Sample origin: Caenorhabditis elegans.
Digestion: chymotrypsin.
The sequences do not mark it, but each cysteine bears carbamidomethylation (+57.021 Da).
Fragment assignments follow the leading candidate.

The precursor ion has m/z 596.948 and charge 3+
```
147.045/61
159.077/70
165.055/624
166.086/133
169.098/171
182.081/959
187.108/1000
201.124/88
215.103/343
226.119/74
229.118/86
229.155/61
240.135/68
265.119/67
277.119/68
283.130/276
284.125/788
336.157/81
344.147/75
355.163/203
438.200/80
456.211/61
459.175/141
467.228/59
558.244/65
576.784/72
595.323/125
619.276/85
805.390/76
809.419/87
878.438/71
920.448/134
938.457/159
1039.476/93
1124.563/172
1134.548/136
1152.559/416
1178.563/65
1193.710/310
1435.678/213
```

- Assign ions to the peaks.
  182.081,y1
283.130,y2
215.103,b2
344.147,b3
459.175,b4
558.244,b5
1039.476,b9
1152.559,b10
576.784,b10^2+
1435.678,b13
265.119,y2-18
336.157,y3-18
619.276,y6-18
805.390,b7-18
1134.548,b10-18
187.108,a2
1124.563,a10
169.098,int(PA)
201.124,int(VE-28)
229.118,int(VE)
284.125,int(PAD)
355.163,int(PADA)
456.211,int(PADAT)
467.228,int(HDTL)

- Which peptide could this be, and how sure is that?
  #1 DVEDVKHDTLPADATY	near certain

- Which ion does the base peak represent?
  m/z 187.108 = a2; the first 2 residues (DV), charge 1+, minus CO.

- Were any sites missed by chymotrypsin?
  Missed sites: 0.

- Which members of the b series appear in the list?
  b2, b3, b4, b5, b9, b10 and b13.